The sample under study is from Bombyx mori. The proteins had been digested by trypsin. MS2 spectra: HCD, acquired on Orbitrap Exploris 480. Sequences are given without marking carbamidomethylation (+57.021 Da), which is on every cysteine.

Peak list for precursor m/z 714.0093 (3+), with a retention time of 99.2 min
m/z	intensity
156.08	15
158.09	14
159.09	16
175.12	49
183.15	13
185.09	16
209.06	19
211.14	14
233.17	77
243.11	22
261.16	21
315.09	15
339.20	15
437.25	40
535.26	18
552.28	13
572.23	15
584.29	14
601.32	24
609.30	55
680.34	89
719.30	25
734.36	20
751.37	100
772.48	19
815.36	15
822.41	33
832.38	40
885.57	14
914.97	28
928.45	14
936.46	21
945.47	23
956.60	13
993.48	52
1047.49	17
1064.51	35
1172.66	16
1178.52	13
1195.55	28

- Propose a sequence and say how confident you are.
  FIDDGGNLLMAGNAAAGDVYR
Conf.: almost certain, 99%
Also possible: -

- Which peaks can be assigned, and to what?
  y7	751.37
y6	680.34
a2	233.17
y5	609.30
y10	993.48
y1	175.12
b8	832.38
y3	437.25
y11	1064.51
y8	822.41
y12	1195.55
b7	719.30
b9	945.47
internal AGN	243.11
b2	261.16
y9	936.46
y11-NH3	1047.49
b8-NH3	815.36
y1-NH3	158.09
y4	552.28
y12-NH3	1178.52

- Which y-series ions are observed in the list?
  y1, y3, y4, y5, y6, y7, y8, y9, y10, y11 and y12.

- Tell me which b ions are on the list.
  b2, b7, b8 and b9.

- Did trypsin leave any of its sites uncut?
  There are none.

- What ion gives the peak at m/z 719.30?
  The peak at m/z 719.30 is assigned to b7, which represents the first 7 residues (FIDDGGN), charge 1+.